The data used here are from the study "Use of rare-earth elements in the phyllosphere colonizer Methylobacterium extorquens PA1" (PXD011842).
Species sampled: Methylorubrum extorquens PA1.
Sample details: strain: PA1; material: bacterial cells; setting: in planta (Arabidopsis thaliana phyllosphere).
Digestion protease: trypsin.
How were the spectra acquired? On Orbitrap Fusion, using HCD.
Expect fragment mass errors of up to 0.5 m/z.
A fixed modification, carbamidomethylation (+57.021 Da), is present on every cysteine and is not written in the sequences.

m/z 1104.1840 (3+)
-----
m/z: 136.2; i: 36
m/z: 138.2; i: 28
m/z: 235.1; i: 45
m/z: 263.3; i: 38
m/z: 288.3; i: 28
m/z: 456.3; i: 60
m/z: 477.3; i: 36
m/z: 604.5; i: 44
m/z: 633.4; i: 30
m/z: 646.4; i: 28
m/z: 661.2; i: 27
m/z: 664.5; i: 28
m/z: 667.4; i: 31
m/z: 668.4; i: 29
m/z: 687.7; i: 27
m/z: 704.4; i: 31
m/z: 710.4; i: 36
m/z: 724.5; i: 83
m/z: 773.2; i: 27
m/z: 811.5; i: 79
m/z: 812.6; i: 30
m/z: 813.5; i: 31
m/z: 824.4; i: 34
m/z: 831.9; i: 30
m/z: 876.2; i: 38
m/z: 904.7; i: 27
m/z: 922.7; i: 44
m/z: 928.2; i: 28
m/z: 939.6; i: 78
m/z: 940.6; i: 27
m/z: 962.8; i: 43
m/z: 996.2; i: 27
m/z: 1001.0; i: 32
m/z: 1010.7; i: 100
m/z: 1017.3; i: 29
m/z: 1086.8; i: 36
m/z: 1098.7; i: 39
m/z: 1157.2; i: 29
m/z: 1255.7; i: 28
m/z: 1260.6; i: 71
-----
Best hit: VYGQQQVM[Oxidation]AHQM[Oxidation]SISMAQSYAQSGPNPALR - 30% or VYGQQQVM[Oxidation]AHQMSISM[Oxidation]AQSYAQSGPNPALR - 30% or VYGQQQVMAHQM[Oxidation]SISM[Oxidation]AQSYAQSGPNPALR - 30%
Species: Methylorubrum extorquens
What each peak is (best match): y2 +LR (288.3), y4 +PA (456.3), y6 +PN (667.4), y7 +G (724.5), y8 +S (811.5), y9 +Q (939.6), y10 +A (1010.7), y12 +SY (1260.6), b2 +VY (263.3), b6 (704.4), a2 (235.1), b18-18(2+) or y28(3+) (1017.3), immonium Y (136.2), y8 isotope (812.6), y9 isotope (940.6)